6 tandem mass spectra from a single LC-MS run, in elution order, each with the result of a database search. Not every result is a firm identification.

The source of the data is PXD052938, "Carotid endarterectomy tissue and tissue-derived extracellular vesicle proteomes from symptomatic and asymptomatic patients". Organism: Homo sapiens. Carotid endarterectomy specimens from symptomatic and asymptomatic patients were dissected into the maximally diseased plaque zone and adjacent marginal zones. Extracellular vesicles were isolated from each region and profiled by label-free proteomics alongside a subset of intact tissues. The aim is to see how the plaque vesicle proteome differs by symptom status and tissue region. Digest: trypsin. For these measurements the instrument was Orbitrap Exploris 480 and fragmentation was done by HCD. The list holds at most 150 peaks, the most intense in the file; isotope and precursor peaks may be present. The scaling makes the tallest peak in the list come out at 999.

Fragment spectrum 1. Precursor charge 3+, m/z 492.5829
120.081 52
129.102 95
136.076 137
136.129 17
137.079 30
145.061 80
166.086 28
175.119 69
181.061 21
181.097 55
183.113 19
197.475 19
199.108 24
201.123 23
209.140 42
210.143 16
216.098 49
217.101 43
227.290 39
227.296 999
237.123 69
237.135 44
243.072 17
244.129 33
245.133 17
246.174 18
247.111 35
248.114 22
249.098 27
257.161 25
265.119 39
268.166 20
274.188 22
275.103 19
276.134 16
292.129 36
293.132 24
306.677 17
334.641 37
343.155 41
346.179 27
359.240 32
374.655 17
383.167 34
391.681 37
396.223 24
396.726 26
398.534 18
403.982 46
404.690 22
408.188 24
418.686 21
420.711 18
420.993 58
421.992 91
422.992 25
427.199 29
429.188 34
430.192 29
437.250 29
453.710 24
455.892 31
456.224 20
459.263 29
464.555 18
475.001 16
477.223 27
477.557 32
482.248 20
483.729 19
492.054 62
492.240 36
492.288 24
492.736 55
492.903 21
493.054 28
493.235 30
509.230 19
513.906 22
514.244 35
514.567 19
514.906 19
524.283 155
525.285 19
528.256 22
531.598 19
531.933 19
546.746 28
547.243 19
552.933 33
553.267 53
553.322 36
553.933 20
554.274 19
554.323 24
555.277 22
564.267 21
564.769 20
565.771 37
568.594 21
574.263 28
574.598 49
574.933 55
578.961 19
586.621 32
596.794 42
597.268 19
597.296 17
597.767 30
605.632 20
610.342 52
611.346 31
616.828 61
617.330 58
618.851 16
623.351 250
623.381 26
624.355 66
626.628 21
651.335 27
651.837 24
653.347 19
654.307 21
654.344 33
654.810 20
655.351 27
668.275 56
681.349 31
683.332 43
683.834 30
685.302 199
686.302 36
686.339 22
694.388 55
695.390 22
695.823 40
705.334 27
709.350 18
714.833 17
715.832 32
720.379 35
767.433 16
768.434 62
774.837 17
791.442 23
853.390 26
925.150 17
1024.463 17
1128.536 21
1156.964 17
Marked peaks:
* 136.076 = Imm-Y
* 137.079 = Imm-Y M+1
* 175.119 = y1
* 216.098 = a2
* 257.161 = y2-NH3
* 268.166 = internal PAV
* 274.188 = y2
* 334.641 = b6-NH3^2+
* 343.155 = b6^2+
* 383.167 = b7-NH3^2+
* 391.681 = b7^2+
* 396.223 = y7^2+
* 418.686 = b8-NH3^2+
* 427.199 = b8^2+
* 437.250 = y3
* 524.283 = y4
* 525.285 = y4 M+1
* 616.828 = y11^2+
* 617.330 = internal PAVSYV
* 623.351 = y5
* 624.355 = y5 M+1
* 668.275 = b6-NH3
* 681.349 = y12^2+
* 685.302 = b6
* 686.302 = b6 M+1
* 694.388 = y6
* 695.390 = y6 M+1
* 791.442 = y7
* 853.390 = b8
Sequence: NQ[+0.9840]NRGNPAVSYVR (65%) / N[+0.9840]QNRGNPAVSYVR (30%)
These differ only in where the modification sits.
Neutral mass: 1474.727 Da

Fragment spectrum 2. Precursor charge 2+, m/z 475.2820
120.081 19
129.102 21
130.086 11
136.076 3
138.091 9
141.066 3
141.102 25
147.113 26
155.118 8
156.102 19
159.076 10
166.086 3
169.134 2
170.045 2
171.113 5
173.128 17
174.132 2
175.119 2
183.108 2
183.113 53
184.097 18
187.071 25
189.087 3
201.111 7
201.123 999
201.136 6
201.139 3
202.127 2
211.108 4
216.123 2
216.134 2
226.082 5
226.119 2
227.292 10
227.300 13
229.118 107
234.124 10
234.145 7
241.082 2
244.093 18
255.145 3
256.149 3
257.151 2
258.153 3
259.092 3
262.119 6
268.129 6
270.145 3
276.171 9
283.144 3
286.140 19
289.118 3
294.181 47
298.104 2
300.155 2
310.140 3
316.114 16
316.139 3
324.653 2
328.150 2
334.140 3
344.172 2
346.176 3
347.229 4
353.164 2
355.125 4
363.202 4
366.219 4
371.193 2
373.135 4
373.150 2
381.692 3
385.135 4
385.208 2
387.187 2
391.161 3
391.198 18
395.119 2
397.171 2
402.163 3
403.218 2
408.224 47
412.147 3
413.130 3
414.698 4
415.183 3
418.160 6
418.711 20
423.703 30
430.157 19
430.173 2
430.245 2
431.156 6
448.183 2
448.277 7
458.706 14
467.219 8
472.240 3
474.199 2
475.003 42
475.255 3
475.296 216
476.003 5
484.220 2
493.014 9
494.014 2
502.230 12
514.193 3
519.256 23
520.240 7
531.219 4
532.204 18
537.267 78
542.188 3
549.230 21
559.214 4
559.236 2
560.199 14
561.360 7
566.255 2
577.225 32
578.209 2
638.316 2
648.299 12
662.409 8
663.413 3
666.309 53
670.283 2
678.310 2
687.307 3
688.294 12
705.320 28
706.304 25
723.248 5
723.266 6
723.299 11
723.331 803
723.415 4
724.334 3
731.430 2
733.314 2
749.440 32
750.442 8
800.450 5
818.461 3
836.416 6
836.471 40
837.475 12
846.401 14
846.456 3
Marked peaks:
* 129.102 = y1-H2O
* 130.086 = y1-NH3
* 147.113 = y1
* 173.128 = a2
* 174.132 = a2 M+1
* 183.113 = b2-H2O
* 189.087 = internal ST
* 201.123 = b2
* 202.127 = b2 M+1
* 216.134 = y2-H2O
* 234.145 = y2
* 270.145 = b3-H2O
* 347.229 = y3
* 366.219 = y7-H2O^2+
* 371.193 = b4-H2O
* 403.218 = internal STLT
* 448.277 = y4
* 561.360 = y5
* 662.409 = y6
* 663.413 = y6 M+1
* 731.430 = y7-H2O
* 749.440 = y7
* 750.442 = y7 M+1
* 818.461 = y8-H2O
* 836.471 = y8
* 837.475 = y8 M+1
Sequence: LSSTLTLSK (45%)
Neutral mass: 948.549 Da

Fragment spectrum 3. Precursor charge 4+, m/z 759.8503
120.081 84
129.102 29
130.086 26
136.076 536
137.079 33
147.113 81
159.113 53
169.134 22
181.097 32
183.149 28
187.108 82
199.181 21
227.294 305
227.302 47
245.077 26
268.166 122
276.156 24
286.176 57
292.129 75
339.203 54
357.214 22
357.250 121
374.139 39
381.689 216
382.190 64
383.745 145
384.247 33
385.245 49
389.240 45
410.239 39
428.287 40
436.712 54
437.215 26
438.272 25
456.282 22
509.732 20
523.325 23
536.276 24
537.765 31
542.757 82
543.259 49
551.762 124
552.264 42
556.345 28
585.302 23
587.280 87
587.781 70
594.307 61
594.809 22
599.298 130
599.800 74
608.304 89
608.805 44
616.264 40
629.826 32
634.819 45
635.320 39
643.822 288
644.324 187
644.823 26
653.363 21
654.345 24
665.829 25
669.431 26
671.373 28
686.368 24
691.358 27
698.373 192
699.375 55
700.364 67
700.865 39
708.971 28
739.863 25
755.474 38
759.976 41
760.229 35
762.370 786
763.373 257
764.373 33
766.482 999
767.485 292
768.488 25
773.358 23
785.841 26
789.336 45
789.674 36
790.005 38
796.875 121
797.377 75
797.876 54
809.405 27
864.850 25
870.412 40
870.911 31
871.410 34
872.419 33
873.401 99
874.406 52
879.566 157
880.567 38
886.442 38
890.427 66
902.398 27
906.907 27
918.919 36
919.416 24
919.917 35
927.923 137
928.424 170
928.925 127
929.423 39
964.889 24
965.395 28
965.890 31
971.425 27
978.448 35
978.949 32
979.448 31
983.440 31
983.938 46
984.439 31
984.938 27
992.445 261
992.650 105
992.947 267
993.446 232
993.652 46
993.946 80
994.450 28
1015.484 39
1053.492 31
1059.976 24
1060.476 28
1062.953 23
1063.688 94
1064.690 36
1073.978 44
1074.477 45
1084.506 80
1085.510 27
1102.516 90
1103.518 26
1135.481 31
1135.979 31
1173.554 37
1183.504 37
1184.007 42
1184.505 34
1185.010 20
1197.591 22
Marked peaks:
* 120.081 = Imm-F
* 129.102 = y1-H2O
* 130.086 = y1-NH3
* 136.076 = Imm-Y
* 137.079 = Imm-Y M+1
* 147.113 = y1
* 159.113 = a2
* 187.108 = b2
* 268.166 = b3-H2O
* 276.156 = y2
* 286.176 = b3
* 357.214 = internal SVVA
* 357.250 = a4
* 374.139 = internal PEM[+15.9949]
* 381.689 = y6^2+
* 382.190 = y6^2+ M+1
* 385.245 = b4
* 389.240 = y3
* 428.287 = a5
* 436.712 = y7-H2O^2+
* 437.215 = y7-H2O^2+ M+1
* 438.272 = b5-H2O
* 456.282 = b5
* 536.276 = y4
* 616.264 = internal PEM[+15.9949]LE
* 653.363 = b7-H2O
* 654.345 = b7-NH3
* 671.373 = b7
* 698.373 = y6-CH4SO
* 699.375 = y6-CH4SO M+1
* 762.370 = y6
* 763.373 = y6 M+1
* 764.373 = y6 M+2
* 864.850 = y13^2+
* 873.401 = y7-NH3
* 874.406 = y7-NH3 M+1
* 890.427 = y7
* 964.889 = y15^2+
* 965.395 = y15^2+ M+1
* 965.890 = y15^2+ M+2
* 1053.492 = y8
* 1062.953 = y17^2+
* 1183.504 = y20^2+
* 1184.007 = y20^2+ M+1
* 1184.505 = y20^2+ M+2
* 1185.010 = y20^2+ M+3
Sequence: VSVVANTPSGPVEAFDFDEYQPEM[+15.9949]LEK and a sodium ion in place of a proton (+21.982 Da), position not fixed by the fragments (90%)
Neutral mass: 3035.372 Da

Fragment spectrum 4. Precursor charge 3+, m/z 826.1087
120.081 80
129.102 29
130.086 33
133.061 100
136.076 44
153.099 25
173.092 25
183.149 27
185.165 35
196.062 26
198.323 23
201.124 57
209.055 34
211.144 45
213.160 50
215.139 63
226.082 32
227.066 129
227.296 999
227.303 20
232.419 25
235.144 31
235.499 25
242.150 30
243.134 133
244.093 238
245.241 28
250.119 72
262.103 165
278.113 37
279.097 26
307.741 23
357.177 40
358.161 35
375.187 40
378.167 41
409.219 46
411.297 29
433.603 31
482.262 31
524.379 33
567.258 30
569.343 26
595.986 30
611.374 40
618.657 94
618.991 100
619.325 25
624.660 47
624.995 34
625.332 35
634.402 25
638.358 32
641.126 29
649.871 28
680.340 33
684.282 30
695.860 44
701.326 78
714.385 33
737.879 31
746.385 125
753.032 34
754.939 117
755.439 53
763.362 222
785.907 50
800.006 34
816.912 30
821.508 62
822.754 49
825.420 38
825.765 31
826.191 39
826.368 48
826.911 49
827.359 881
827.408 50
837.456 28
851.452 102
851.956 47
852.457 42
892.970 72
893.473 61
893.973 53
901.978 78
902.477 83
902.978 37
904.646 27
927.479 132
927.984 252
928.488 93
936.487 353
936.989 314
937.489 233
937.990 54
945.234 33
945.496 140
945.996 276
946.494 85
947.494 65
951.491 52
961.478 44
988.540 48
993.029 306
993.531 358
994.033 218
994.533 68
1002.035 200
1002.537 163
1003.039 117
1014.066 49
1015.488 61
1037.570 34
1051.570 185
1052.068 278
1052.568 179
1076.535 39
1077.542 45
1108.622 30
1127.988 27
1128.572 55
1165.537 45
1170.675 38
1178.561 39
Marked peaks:
* 133.061 = y1
* 201.124 = b2
* 244.093 = y2-H2O
* 262.103 = y2
* 357.177 = y3-H2O
* 358.161 = y3-NH3
* 375.187 = y3
* 611.374 = internal PLTSLV
* 695.860 = b12^2+
* 737.879 = b13-NH3^2+
* 746.385 = b13^2+
* 785.907 = b14-H2O^2+
* 851.452 = b15^2+
* 851.956 = b15^2+ M+1
* 852.457 = b15^2+ M+2
* 892.970 = b16-H2O^2+
* 893.473 = b16-H2O^2+ M+1
* 893.973 = b16-H2O^2+ M+2
* 901.978 = b16^2+
* 902.477 = b16^2+ M+1
* 902.978 = b16^2+ M+2
* 936.487 = b17-H2O^2+
* 936.989 = b17-H2O^2+ M+1
* 937.489 = b17-H2O^2+ M+2
* 937.990 = b17-H2O^2+ M+3
* 945.496 = b17^2+
* 945.996 = b17^2+ M+1
* 946.494 = b17^2+ M+2
* 993.029 = b18-H2O^2+
* 993.531 = b18-H2O^2+ M+1
* 994.033 = b18-H2O^2+ M+2
* 994.533 = b18-H2O^2+ M+3
* 1002.035 = b18^2+
* 1002.537 = b18^2+ M+1
* 1003.039 = b18^2+ M+2
* 1051.570 = b19^2+
* 1052.068 = b19^2+ M+1
* 1052.568 = b19^2+ M+2
* 1178.561 = b10
Sequence: SILQM[+15.9949]SLDHHIVTPLTSLVIEN (98%)
Modifications: oxidation on M5; Precursor error: -0.0 ppm; Intensity explained: 46%; Neutral mass: 2475.304 Da

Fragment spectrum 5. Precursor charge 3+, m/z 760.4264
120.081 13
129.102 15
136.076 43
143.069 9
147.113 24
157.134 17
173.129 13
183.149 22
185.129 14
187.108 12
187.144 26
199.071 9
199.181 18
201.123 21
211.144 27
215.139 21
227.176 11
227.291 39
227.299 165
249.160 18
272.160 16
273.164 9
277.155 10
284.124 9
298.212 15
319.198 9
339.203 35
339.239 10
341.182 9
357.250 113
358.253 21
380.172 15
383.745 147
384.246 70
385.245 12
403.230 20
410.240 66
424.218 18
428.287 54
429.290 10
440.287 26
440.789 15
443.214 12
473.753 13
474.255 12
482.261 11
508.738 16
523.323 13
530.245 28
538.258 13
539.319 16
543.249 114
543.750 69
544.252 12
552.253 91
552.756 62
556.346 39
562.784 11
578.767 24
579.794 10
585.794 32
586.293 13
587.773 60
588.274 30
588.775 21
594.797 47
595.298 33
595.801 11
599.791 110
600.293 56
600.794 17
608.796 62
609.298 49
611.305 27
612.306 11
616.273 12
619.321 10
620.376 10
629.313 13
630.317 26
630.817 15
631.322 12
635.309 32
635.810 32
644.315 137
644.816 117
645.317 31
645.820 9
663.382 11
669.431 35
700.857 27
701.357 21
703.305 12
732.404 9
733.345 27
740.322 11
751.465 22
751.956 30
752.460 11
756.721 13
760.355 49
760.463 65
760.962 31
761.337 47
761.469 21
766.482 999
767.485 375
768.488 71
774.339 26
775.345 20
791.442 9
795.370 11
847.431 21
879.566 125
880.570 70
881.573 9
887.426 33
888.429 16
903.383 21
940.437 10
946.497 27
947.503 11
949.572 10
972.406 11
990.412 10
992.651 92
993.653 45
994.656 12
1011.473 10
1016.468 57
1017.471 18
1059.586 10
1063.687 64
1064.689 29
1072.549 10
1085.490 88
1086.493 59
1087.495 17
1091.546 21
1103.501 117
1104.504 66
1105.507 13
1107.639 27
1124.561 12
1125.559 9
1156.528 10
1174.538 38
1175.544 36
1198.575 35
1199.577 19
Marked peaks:
* 129.102 = y1-H2O
* 136.076 = Imm-Y
* 147.113 = y1
* 157.134 = internal AL-CO
* 173.129 = internal SL-CO
* 183.149 = internal IP-CO
* 185.129 = internal AL
* 199.181 = internal LI-CO
* 201.123 = internal SL
* 211.144 = internal IP
* 227.176 = internal LI
* 249.160 = a2
* 272.160 = internal SAL
* 277.155 = b2
* 298.212 = internal LAL
* 339.203 = internal PLQ
* 339.239 = y3-H2O
* 357.250 = y3
* 358.253 = y3 M+1
* 383.745 = y7^2+
* 384.246 = y7^2+ M+1
* 385.245 = internal SLAL
* 410.240 = internal PLQA
* 428.287 = y4
* 429.290 = y4 M+1
* 440.287 = y8^2+
* 440.789 = y8^2+ M+1
* 508.738 = b9^2+
* 539.319 = y5-NH3
* 543.249 = b10-H2O^2+
* 543.750 = b10-H2O^2+ M+1
* 544.252 = b10-H2O^2+ M+2
* 552.253 = b10^2+
* 552.756 = b10^2+ M+1
* 556.346 = y5
* 588.274 = a5
* 599.791 = b11-H2O^2+
* 600.293 = b11-H2O^2+ M+1
* 600.794 = b11-H2O^2+ M+2
* 608.796 = b11^2+
* 609.298 = b11^2+ M+1
* 616.273 = b5
* 620.376 = internal PLQAPL
* 635.309 = b12-H2O^2+
* 635.810 = b12-H2O^2+ M+1
* 644.315 = b12^2+
* 644.816 = b12^2+ M+1
* 645.317 = b12^2+ M+2
* 645.820 = b12^2+ M+3
* 669.431 = y6
* 700.857 = b13^2+
* 701.357 = b13^2+ M+1
* 703.305 = b6
* 766.482 = y7
* 767.485 = y7 M+1
* 768.488 = y7 M+2
* 774.339 = b7
* 775.345 = b7 M+1
* 879.566 = y8
* 880.570 = y8 M+1
* 881.573 = y8 M+2
* 887.426 = b8
* 888.429 = b8 M+1
* 992.651 = y9
* 993.653 = y9 M+1
* 994.656 = y9 M+2
* 1016.468 = b9
* 1017.471 = b9 M+1
* 1063.687 = y10
* 1064.689 = y10 M+1
* 1085.490 = b10-H2O
* 1086.493 = b10-H2O M+1
* 1087.495 = b10-H2O M+2
* 1103.501 = b10
* 1104.504 = b10 M+1
* 1105.507 = b10 M+2
* 1198.575 = b11-H2O
* 1199.577 = b11-H2O M+1
Sequence: IYSN[+0.9840]HSALESLALIPLQAPLK (90%)
Modifications: deamidation on N4; Precursor error: +0.0 ppm; Intensity explained: 75%; Neutral mass: 2278.257 Da

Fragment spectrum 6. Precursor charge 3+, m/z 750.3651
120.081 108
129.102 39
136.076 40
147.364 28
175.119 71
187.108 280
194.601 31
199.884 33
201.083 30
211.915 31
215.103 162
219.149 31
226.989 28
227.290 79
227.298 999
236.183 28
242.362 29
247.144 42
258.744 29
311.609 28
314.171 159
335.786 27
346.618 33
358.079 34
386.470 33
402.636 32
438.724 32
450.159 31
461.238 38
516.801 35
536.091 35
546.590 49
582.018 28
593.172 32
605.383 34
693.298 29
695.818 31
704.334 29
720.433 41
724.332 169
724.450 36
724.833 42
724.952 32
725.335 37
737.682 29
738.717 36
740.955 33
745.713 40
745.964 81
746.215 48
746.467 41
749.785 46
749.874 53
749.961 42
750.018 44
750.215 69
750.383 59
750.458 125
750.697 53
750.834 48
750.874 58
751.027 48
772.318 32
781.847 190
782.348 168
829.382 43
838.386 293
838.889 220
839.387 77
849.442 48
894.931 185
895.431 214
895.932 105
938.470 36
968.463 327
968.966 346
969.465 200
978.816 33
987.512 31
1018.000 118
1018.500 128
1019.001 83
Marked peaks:
* 120.081 = Imm-F
* 136.076 = Imm-Y
* 175.119 = y1
* 187.108 = a2
* 215.103 = b2
* 219.149 = internal VF-CO
* 247.144 = internal VF
* 314.171 = b3
* 461.238 = b4
* 695.818 = y12^2+
* 724.332 = y13^2+
* 724.833 = y13^2+ M+1
* 725.335 = y13^2+ M+2
* 781.847 = y14^2+
* 782.348 = y14^2+ M+1
* 829.382 = y15-H2O^2+
* 838.386 = y15^2+
* 838.889 = y15^2+ M+1
* 839.387 = y15^2+ M+2
* 894.931 = y16^2+
* 895.431 = y16^2+ M+1
* 895.932 = y16^2+ M+2
* 968.463 = y17^2+
* 968.966 = y17^2+ M+1
* 969.465 = y17^2+ M+2
* 1018.000 = y18^2+
* 1018.500 = y18^2+ M+1
* 1019.001 = y18^2+ M+2
Sequence: DVVFLIDGSQSAGPEFQYVR and a sodium ion in place of a proton (+21.982 Da), position not fixed by the fragments (40%)
Neutral mass: 2248.073 Da